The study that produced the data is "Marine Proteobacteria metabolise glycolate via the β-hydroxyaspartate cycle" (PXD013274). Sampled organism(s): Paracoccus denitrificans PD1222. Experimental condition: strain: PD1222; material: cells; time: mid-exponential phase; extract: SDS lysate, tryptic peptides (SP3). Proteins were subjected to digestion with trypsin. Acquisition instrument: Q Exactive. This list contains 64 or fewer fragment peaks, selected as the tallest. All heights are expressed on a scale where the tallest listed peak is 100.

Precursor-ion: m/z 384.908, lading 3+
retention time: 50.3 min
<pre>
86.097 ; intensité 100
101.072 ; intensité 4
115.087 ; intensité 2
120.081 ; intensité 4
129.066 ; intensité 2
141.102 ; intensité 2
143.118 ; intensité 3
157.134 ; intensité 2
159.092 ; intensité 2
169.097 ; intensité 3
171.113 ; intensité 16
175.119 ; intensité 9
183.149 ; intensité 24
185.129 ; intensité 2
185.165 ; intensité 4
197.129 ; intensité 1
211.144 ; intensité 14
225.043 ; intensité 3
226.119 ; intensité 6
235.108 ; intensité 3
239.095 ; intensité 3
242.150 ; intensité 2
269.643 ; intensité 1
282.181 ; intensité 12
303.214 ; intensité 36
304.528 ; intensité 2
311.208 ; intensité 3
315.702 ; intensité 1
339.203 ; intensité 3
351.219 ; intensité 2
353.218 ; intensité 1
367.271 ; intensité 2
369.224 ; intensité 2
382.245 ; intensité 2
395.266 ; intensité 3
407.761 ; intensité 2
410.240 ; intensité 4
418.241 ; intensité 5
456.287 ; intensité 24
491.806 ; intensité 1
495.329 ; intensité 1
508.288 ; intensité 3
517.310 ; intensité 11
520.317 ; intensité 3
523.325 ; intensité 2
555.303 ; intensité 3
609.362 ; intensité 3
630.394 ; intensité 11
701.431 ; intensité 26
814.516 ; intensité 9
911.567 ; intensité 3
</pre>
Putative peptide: IGAPLAIVDKR
Chance of being right: 0.99
Modifications: none
Formula: C52H93N15O14
Calculated mass: 1151.7026 Da
Explained intensity: 90%
Bond coverage: 10 of 10
Protein: Ribose-phosphate pyrophosphokinase (prs, A1B8P5)
Position in protein: 195-205
Neutral mass: 1151.702 Da
Annotation: {"86.097": "immonium L/I", "101.072": "internal GA-CO", "129.066": "internal GA", "141.102": "internal AP-CO", "143.118": "a2", "157.134": "internal LA-CO", "169.097": "internal AP", "171.113": "b2", "175.119": "y1", "183.149": "internal PL-CO", "185.129": "internal LA", "211.144": "internal PL", "226.119": "internal GAP", "242.150": "b3", "282.181": "internal APL", "303.214": "y2", "304.528": "y8^3", "311.208": "a4", "315.702": "y5^2", "339.203": "b4", "351.219": "y6^2", "353.218": "internal APLA", "395.266": "internal PLAI", "407.761": "y7^2", "418.241": "y3", "456.287": "y8^2", "491.806": "y9^2", "495.329": "a6", "517.310": "y4", "520.317": "y10^2", "523.325": "b6", "609.362": "internal PLAIVD", "630.394": "y5", "701.431": "y6", "814.516": "y7", "911.567": "y8"}